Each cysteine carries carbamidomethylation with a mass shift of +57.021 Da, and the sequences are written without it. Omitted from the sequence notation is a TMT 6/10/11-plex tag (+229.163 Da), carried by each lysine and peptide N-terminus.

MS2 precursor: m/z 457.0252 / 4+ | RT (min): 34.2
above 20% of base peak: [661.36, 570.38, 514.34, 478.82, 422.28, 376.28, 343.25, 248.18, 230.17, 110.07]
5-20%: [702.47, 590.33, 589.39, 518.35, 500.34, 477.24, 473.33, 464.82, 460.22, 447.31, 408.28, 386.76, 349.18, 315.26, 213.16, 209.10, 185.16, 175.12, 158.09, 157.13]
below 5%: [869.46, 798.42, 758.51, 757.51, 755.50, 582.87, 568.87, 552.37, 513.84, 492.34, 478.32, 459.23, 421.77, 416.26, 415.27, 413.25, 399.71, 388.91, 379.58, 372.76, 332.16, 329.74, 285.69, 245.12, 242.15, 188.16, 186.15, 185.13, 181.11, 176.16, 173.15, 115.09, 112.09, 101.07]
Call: AKNALAHALQSSR 0.99
Mods: only the fixed ones; Chemical formula: C73[13C]8H139N23[15N]2O22; Calculated monoisotopic mass: 1824.0736 Da; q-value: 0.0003; Residues the ladder does not order: A1-K2
Identified fragments: 175.12 y1; 349.18 y3; 477.24 y4; 590.33 y5; 661.36 y6; 798.42 y7; 399.71 y7++; 869.46 y8; 329.74 b2++; 386.76 b3++; 422.28 b4++; 478.82 b5++; 514.34 b6++; 582.87 b7++; 388.91 b7+++; 158.09 y1-NH3; 245.12 y2-NH3; 332.16 y3-NH3; 459.23 y4-H2O; 460.22 y4-NH3; 157.13 int. AL-CO; 181.11 int. AH-CO; 185.13 int. AL; 209.10 int. AH; 242.15 int. LQ; 101.07 Imm-Q; 110.07 Imm-H; 112.09 Imm-R-NH3; 230.17 intact tag

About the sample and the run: This one is from Mus musculus. The sample: strain: C57BL/6J; material: heart left ventricle. Protein digestion was performed with trypsin. Spectra were acquired by HCD fragmentation; the instrument was Q Exactive.